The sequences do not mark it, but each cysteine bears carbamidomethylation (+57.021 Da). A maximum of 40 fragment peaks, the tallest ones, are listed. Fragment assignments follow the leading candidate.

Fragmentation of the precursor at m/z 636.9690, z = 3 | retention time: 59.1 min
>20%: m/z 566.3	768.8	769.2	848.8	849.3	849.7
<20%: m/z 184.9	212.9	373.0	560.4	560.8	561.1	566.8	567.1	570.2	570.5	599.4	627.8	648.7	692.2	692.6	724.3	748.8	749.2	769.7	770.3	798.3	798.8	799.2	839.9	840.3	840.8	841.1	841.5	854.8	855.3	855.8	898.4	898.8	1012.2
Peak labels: 724.3 is y6 | 570.2 is y9++ +QWT | 769.2 is y12++ +PYH | 848.8 is y13++ +C | 566.3 is y13+++ | 212.9 is b2 +LV | 373.0 is b3 +C | 184.9 is a2 | 840.3 is y13-NH3++ or y13-H2O++
Best hit: LVCPYHQWTYDLEGK
Reliability: 0.90
Could also be: none
Theoretical neutral mass: 1907.8876 Da; Backbone bonds with an ion: 4 of 14; Order not fixed by the main ion series: L1-V2, P4-H6, Q7-T9, Y10-K15

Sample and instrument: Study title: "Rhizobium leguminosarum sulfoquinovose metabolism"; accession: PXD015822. Sample origin: Rhizobium cf. leguminosarum. Sample details: material: whole cell lysate; treatment: sulfoquinovose. Enzyme used for proteolysis: trypsin. Which instrument and fragmentation? LTQ Orbitrap Elite and CID. Fragment masses are of low resolution, good to about 0.5 m/z.